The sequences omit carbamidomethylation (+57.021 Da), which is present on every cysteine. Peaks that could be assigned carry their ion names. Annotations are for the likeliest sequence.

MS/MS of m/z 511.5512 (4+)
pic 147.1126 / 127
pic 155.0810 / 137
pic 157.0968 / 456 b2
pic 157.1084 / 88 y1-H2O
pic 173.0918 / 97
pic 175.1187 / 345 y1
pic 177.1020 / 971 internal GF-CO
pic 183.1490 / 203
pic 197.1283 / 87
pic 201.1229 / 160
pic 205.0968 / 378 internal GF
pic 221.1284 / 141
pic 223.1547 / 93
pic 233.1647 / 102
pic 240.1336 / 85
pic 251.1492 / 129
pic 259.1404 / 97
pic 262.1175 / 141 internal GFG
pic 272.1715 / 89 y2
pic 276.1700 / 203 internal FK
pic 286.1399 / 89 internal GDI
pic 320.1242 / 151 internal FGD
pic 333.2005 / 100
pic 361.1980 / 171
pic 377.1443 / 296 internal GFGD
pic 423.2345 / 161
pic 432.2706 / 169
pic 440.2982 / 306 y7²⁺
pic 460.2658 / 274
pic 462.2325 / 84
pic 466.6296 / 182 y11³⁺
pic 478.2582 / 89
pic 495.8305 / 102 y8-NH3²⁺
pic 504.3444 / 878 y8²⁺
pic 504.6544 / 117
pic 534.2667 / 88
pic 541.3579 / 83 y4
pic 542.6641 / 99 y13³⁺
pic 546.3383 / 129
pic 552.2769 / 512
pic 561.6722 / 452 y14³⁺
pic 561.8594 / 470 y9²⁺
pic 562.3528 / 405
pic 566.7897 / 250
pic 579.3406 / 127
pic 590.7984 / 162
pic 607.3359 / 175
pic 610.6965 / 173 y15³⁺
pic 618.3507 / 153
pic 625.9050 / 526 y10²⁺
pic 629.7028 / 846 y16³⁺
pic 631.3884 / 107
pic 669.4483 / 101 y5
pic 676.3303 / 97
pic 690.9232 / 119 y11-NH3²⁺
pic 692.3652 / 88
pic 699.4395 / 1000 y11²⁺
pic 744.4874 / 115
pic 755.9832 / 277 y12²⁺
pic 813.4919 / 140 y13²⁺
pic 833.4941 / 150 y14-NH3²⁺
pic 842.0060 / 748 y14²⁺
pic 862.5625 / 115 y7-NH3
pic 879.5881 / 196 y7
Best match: GVGFGDIFKDKPIKLRPR - 99%
Modified residues: none; Elemental formula: C95H155N27O23; Monoisotopic mass: 2042.1789 Da; Explained intensity: 67%; Bonds covered: 14 of 17; Neutral mass: 2042.176 Da; Residues whose order the peaks leave open: G1-V2, P12-I13, L15-R16

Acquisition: The biological material was derived from Homo sapiens. Conditions of this sample: clinical group: rheumatoid arthritis; material: CD14+ monocytes; method: LC-MS/MS Q Exactive. Digest: trypsin. For these spectra the fragmentation method was HCD.